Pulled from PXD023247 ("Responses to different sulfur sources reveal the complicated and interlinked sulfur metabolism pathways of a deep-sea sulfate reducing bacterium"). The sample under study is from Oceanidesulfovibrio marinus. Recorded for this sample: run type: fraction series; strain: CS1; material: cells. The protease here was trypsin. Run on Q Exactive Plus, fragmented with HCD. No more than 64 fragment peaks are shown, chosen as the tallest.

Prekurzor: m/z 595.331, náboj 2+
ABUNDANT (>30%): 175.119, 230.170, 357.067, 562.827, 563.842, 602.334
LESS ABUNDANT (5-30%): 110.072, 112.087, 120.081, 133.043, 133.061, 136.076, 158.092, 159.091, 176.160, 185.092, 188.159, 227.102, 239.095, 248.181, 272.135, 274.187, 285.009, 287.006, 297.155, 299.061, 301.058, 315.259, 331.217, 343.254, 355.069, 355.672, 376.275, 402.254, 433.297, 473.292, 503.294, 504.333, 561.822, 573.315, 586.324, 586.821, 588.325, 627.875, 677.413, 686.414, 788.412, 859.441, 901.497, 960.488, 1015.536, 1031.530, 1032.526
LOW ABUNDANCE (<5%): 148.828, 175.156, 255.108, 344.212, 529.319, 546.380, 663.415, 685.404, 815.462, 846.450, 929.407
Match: [TMT6plex]-TAAEWLNR [0.99]
Modifications: a TMT 6/10/11-plex tag on the N-terminus
Molecular formula: C50[13C]4H85N14[15N]O15
Protein's organism: Oceanidesulfovibrio marinus
Observed mass: 1188.647 Da
Ion assignments: y1 at 175.119; intact tag at 230.170; b4 at 602.334; b5 at 788.412; y4 at 588.325; p-NH3(2+) at 586.821; immonium W at 159.091; p-H2O(2+) at 586.324; y2-NH3 at 272.135; b1 at 331.217; y1-NH3 at 158.092; b6 at 901.497; y7 at 859.441; immonium R-NH3 at 112.087; b3 at 473.292; b2 at 402.254; b7 at 1015.536